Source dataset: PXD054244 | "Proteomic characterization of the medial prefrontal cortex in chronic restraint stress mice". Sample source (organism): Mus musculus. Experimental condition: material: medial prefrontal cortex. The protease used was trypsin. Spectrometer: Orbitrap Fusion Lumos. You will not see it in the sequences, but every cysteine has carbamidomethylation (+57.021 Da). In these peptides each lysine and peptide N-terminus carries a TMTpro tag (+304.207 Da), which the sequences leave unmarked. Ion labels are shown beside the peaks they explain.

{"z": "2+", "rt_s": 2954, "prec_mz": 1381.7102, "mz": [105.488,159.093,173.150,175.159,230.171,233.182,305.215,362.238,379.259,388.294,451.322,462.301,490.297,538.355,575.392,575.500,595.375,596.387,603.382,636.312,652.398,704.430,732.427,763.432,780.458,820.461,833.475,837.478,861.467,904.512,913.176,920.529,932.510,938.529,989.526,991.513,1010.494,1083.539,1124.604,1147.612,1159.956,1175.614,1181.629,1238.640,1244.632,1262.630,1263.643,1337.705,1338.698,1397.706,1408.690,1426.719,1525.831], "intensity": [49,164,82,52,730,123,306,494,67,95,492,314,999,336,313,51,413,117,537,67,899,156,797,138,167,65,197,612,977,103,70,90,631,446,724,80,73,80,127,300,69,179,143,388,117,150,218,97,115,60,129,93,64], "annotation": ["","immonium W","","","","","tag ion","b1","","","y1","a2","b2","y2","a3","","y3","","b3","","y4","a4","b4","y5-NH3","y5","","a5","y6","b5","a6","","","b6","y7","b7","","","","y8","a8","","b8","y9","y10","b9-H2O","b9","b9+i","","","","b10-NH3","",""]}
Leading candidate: GQIEEAGWSYVGGWTGQGGSK, probability 99%
Modified residues: only the fixed ones | Error: +3.7 ppm | Backbone bonds with an ion: 19 of 20 | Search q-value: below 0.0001 | Measured neutral mass: 2761.406 Da | Stretches of unproven order: Y10-V11